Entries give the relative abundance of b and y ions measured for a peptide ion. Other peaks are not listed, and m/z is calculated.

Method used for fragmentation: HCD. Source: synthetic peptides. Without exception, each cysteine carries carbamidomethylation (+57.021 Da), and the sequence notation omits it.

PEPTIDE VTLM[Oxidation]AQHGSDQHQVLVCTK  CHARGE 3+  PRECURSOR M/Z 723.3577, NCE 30
• 147.113=333 y1
• 201.123=333 b2
• 408.191=333 y3
• 492.768=500 y8²⁺
• 507.260=500 y4
• 620.344=667 y5
• 686.338=500 y12²⁺
• 719.412=500 y6
• 725.331=667 b13²⁺
• 754.867=1000 y13²⁺
• 774.865=167 b14²⁺
• 847.471=667 y7
• 854.419=1000 b8
• 880.941=333 b16²⁺
• 927.933=667 y16²⁺
• 984.475=1000 y17²⁺
• 1056.478=500 b10
• 1184.536=167 b11

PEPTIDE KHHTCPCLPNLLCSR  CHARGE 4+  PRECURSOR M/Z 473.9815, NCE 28
• 175.119=70 y1
• 211.594=20 y3²⁺
• 262.151=100 y2
• 266.161=20 b2
• 268.136=60 y4²⁺
• 324.679=20 y5²⁺
• 403.220=20 b3
• 422.182=1000 y3
• 430.226=50 y7²⁺
• 453.553=10 b11³⁺
• 461.195=190 b7²⁺
• 517.737=610 b8²⁺
• 535.266=510 y4
• 566.263=70 b9²⁺
• 623.284=560 b10²⁺
• 648.350=130 y5
• 664.298=40 b5
• 679.826=240 b11²⁺
• 736.368=10 b12²⁺
• 762.393=60 y6
• 859.445=30 y7
• 921.382=20 b7
• 1034.466=80 b8

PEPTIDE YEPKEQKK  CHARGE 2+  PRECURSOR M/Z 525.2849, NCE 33
• 147.113=170 y1
• 275.208=40 y2
• 293.113=260 b2
• 330.706=10 y5²⁺
• 379.232=820 y6²⁺
• 403.266=60 y3
• 443.753=20 y7²⁺
• 532.309=130 y4
• 647.304=20 b5
• 660.404=120 y5
• 757.457=1000 y6
• 775.362=20 b6
• 886.499=30 y7
• 903.457=20 b7

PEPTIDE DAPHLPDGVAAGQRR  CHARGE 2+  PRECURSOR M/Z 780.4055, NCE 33
• 175.119=200 y1
• 284.124=44 b3
• 407.736=44 y8²⁺
• 421.183=355 b4
• 534.267=244 b5
• 570.318=44 y11²⁺
• 631.320=44 b6
• 638.847=67 y12²⁺
• 658.374=89 y6
• 687.373=267 y13²⁺
• 722.892=1000 y14²⁺
• 746.347=156 b7
• 814.464=422 y8
• 1026.544=244 y10
• 1385.692=44 b14

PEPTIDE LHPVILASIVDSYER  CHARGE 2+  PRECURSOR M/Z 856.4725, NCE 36
• 175.119=180 y1
• 251.150=1000 b2
• 304.162=50 y2
• 348.203=20 b3
• 447.271=30 b4
• 554.257=560 y4
• 669.284=60 y5
• 768.352=50 y6
• 881.436=60 y7
• 968.468=190 y8
• 1039.505=300 y9
• 1152.589=270 y10
• 1265.674=210 y11
• 1364.742=70 y12
• 1461.795=860 y13

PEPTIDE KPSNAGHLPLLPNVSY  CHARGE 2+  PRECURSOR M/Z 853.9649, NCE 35
• 182.081=185 y1
• 226.155=111 b2
• 269.113=259 y2
• 313.187=19 b3
• 368.182=74 y3
• 451.746=389 b9²⁺
• 482.225=19 y4
• 498.267=37 b5
• 508.288=796 b10²⁺
• 555.289=74 b6
• 564.830=537 b11²⁺
• 579.277=722 y5
• 613.356=93 b12²⁺
• 670.378=278 b13²⁺
• 692.361=389 y6
• 719.912=93 b14²⁺
• 763.428=37 b15²⁺
• 805.445=1000 y7
• 902.498=130 y8
• 1015.582=352 y9
• 1128.652=981 b11
• 1339.748=37 b13